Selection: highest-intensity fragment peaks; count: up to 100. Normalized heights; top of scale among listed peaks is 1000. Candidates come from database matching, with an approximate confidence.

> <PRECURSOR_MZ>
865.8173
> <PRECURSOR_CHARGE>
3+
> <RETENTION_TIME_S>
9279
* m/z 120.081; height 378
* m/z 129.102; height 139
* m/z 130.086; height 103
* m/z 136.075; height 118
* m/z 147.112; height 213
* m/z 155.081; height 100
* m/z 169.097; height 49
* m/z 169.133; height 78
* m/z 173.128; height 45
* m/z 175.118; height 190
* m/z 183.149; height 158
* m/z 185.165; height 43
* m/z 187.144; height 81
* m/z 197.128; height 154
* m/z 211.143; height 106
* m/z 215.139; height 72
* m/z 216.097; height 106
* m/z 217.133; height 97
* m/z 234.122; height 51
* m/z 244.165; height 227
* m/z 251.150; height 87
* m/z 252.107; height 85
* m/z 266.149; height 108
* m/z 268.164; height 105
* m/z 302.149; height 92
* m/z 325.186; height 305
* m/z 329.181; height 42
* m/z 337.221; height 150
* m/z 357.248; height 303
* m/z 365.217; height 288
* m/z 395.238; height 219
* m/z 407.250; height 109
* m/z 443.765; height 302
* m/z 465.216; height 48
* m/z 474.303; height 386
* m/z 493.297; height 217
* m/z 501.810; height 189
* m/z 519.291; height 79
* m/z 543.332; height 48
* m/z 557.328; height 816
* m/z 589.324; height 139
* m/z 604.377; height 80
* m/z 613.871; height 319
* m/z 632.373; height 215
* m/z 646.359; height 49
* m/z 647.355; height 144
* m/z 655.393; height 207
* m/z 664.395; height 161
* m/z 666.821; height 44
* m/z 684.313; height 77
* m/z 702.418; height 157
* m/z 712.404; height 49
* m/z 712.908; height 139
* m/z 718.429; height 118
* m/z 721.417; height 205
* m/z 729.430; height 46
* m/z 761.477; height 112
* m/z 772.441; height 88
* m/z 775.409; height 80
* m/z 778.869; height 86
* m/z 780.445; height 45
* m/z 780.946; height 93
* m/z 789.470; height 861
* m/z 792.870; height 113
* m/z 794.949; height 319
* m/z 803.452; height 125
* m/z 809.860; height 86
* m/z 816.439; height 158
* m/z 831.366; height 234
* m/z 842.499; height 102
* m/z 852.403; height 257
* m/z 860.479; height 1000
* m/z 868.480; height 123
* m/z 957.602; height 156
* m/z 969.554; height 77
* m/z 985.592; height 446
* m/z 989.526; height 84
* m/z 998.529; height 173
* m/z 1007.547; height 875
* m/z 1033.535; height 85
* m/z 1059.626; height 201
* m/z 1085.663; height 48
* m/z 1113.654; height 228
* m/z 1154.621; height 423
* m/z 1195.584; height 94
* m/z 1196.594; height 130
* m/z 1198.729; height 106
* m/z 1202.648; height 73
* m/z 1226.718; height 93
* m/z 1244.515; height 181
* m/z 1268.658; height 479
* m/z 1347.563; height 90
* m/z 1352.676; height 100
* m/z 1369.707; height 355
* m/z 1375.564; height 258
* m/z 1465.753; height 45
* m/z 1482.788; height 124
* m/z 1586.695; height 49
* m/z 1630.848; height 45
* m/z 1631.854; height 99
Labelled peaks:
y1 +R	175.118
y4 +SVL	474.303
y5 +D	589.324
y6 +L	702.418
y7 +T	803.452
y8 +G	860.479
y9 +F	1007.547
y10 +F	1154.621
y11 +N	1268.658
y12 +T	1369.707
y13 +L	1482.788
b2 +HL	251.150
b3 +R	407.250
b6 +PTL	718.429
b7 +A	789.470
b7²⁺	395.238
b8²⁺ +P	443.765
b9 +V	985.592
b9²⁺	493.297
b10 +Q	1113.654
b10²⁺	557.328
b11 +L	1226.718
b11²⁺	613.871
b12²⁺ +T	664.395
b13²⁺ +N	721.417
b14²⁺ +F	794.949
b15²⁺ +F	868.480
y9-H2O	989.526
y12-NH3	1352.676
y13-NH3	1465.753
b7-NH3	772.441
b12-H2O²⁺	655.393
b13-H2O²⁺	712.404
b13-NH3²⁺	712.908
b22-NH3²⁺	1202.648
a7	761.477
a9	957.602
a11	1198.729
internal AP	169.097
internal PV-CO	169.133
internal TL-CO	187.144
internal PV	197.128
internal TL	215.139
internal TN	216.097
internal APV	268.164
internal PVQ	325.186
internal LTN	329.181
immonium F	120.081
Assignment: HLRPTLAPVQLTNFFGTLDSVLR 0.99
Mods: none
Chemical formula: C119H191N33O32
Order not shown by the fragments: H1-L2, P4-L6, S20-L22

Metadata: The sample is from Homo sapiens. Sample details: run type: fraction series; strain: HEK293; material: cells; dose: 1 mg peptide; fraction: 06. Digestion protease: trypsin. Fragmentation | HCD.